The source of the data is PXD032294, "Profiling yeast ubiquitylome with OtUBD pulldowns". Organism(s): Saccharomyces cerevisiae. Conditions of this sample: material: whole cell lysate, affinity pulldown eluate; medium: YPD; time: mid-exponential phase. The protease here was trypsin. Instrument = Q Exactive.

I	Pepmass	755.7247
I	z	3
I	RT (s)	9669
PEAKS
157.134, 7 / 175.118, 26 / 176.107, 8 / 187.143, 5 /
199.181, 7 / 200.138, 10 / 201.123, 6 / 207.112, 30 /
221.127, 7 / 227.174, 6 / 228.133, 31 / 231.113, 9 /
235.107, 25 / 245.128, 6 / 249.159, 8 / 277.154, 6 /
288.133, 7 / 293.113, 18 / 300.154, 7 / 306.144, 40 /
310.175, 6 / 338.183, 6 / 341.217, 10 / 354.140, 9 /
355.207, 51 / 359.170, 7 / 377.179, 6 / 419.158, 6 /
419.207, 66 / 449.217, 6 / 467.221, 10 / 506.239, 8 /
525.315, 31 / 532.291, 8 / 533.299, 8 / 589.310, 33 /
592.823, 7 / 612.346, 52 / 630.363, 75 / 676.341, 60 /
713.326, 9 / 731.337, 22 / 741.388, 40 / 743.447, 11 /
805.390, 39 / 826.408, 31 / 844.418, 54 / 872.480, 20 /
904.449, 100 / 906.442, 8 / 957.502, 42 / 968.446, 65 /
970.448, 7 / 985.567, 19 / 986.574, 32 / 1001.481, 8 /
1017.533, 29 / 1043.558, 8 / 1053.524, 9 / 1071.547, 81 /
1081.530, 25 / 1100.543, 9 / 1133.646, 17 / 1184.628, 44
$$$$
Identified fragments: 175.12 -> y1 +R; 419.21 -> y3 +PM(+15.99); 532.29 -> y4 +I; 589.31 -> y5 +G; 676.34 -> y6 +S; 805.39 -> y7 +E; 968.45 -> y8 +Y; 1081.53 -> y9 +I; 354.14 -> b3 +ESH; 467.22 -> b4 +I; 731.34 -> b6 +YT; 844.42 -> b7 +L; 957.50 -> b8 +L; 1071.55 -> b9 +N; 1184.63 -> b10 +I; 592.82 -> b10(2+); 355.21 -> y3-CH4SO; 525.32 -> y5-CH4SO; 612.35 -> y6-CH4SO; 741.39 -> y7-CH4SO; 904.45 -> y8-CH4SO; 1017.53 -> y9-CH4SO; 449.22 -> b4-H2O; 713.33 -> b6-H2O; 826.41 -> b7-H2O; 1053.52 -> b9-H2O; 199.18 -> int(LL-CO); 200.14 -> int(LN-CO); 227.17 -> int(LL); 228.13 -> int(LN); 249.16 -> int(IY-CO); 277.15 -> int(IY); 293.11 -> int(YE); 338.18 -> int(SHI); 341.22 -> int(LLN)
Proposed sequence: ESHIYTLLNIIYESGIPM(+15.99)R
Estimated probability: 0.99
Modifications: oxidation on M18 | Molecular formula: C102H161N25O31S | Calculated mass: 2264.1511 Da | Intensity explained: 72% | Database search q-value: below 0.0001 | Protein's organism: Saccharomyces cerevisiae | Neutral mass: 2264.152 Da